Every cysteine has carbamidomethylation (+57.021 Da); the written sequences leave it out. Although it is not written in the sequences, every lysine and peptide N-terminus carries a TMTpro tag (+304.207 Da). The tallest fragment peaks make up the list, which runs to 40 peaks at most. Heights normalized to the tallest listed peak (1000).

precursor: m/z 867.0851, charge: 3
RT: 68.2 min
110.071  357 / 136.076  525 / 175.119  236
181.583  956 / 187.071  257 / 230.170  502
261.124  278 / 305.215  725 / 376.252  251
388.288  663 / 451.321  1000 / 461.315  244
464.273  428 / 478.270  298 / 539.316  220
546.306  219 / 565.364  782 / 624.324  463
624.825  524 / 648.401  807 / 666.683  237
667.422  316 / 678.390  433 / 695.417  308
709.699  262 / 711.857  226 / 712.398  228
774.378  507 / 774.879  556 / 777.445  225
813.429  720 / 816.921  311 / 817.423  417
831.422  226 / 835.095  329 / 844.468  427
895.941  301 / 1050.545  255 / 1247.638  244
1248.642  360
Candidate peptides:
#1 RAYPYYESSGS(+79.97)LEM(+15.99)NK (confidence 65%)
#2 RAYPYYESS(+79.97)GSLEM(+15.99)NK (confidence 20%)
#3 RAYPYYES(+79.97)SGSLEM(+15.99)NK (confidence 15%)
The peaks do not settle the modification site.
Species: Plasmodium falciparum
Fragment assignments for the first candidate: immonium Y = 136.076 | intact tag = 305.215 | y1 = 451.321 | b1 = 461.315 | b5²⁺ = 478.270 | y2 = 565.364 | b7²⁺ = 624.324 | b7²⁺ M+1 = 624.825 | y3-CH4SO = 648.401 | a3 = 667.422 | b3-NH3 = 678.390 | b3 = 695.417 | y3 = 712.398 | b11-H3PO4²⁺ = 774.378 | b11-H3PO4²⁺ M+1 = 774.879 | y4-CH4SO = 777.445 | b7 = 1247.638 | b7 M+1 = 1248.642

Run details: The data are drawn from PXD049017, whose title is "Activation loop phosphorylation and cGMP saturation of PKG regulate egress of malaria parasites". This sample is of Plasmodium falciparum 3D7 origin. Sample conditions: strain: 3D7; material: schizonts; treatment: compound 2 for 2 h then washout for 15 min; extract: phosphopeptides (SMOAC TiO2 and Fe-NTA), high pH reversed-phase fraction; tmt mix: PKG-GFP control, pkg T695A and pkg T695E lines (rapamycin treated), 3 biological x 2 technical replicates; fraction: 4. Proteins were digested with trypsin. Acquisition: HCD on Orbitrap Eclipse.